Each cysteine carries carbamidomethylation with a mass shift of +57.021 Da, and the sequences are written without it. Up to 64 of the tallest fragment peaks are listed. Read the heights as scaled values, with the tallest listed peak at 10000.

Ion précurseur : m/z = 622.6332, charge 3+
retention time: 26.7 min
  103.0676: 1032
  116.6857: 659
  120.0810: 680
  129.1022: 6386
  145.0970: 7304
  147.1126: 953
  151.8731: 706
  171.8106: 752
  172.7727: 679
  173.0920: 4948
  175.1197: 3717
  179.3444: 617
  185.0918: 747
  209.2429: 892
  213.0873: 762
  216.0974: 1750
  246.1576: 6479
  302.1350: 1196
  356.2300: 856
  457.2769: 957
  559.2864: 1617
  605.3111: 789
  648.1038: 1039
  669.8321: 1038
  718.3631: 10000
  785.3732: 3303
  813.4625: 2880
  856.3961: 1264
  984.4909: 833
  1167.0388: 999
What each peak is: y1+ 175.1197; y2+ 246.1576; y5+ 559.2864; y7+ 785.3732; y12++ 669.8321; y13++ 718.3631; b2+ 173.0920; b3+ 302.1350; a2+ 145.0970
Assignment: TAEEPPQEKAPEPTDAR
Certainty: 99%
Modified residues: none
Theoretical neutral mass: 1864.8803 Da
Precursor error: -1.3 ppm
Backbone bonds with an ion: 8 of 16
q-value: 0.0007
From protein: 17S U2 SnRNP complex component HTATSF1 (HTATSF1, O43719)
Measured neutral mass: 1864.878 Da
Residues whose order the peaks leave open: T1-A2, P6-A10, P11-E12, P13-D15

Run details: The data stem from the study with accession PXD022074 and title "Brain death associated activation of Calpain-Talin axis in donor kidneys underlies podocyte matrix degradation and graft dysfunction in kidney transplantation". The specimen is from Homo sapiens. The sample: run type: fraction series; material: kidney cortex biopsy, pooled; fraction: gel slice 07. Protease for the digest: trypsin. The peptides were measured on Q Exactive HF.